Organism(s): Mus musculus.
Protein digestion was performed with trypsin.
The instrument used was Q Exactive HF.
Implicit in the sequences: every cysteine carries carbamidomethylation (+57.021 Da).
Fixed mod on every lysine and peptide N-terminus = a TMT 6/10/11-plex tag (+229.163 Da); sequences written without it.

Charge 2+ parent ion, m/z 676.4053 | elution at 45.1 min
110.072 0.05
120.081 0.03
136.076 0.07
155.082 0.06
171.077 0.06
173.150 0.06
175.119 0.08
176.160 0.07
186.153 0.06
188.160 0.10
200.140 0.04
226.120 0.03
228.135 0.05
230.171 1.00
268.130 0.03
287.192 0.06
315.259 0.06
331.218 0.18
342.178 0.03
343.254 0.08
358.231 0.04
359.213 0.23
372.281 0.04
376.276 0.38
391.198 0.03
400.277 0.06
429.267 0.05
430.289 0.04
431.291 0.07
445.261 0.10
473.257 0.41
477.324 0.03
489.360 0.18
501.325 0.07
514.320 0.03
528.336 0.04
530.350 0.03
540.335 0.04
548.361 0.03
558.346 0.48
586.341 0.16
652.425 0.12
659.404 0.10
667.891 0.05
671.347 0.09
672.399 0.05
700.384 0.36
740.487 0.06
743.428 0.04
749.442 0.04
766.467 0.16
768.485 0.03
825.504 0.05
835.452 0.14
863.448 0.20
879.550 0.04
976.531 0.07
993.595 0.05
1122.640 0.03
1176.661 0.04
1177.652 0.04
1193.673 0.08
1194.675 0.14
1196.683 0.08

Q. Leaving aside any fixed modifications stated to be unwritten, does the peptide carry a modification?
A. No modification to report.

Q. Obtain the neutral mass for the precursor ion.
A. 1350.796 Da = 2 × (m/z − 1.00728).

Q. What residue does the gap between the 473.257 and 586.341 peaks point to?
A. The difference is 113.084, which corresponds to leucine or isoleucine (L/I), residue mass 113.084.

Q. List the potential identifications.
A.
1. ENINYLK 99%

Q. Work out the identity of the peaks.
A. 136.08 imm(Y) | 200.14 NI-CO internal | 228.14 NI internal | 230.17 cleaved tag | 331.22 a1 | 342.18 NIN internal | 359.21 b1 | 376.28 y1 | 391.20 INY internal | 445.26 a2 | 473.26 b2 | 489.36 y2 | 558.35 a3 | 586.34 b3 | 652.43 y3 | 667.89 precursor-NH3^2+ | 700.38 b4 | 749.44 y4-NH3 | 766.47 y4 | 835.45 a5 | 863.45 b5 | 879.55 y5 | 976.53 b6 | 993.60 y6

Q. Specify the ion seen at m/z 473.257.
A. The ion b2 gives the peak at m/z 473.257; it corresponds to the first 2 residues (EN), charge 1+.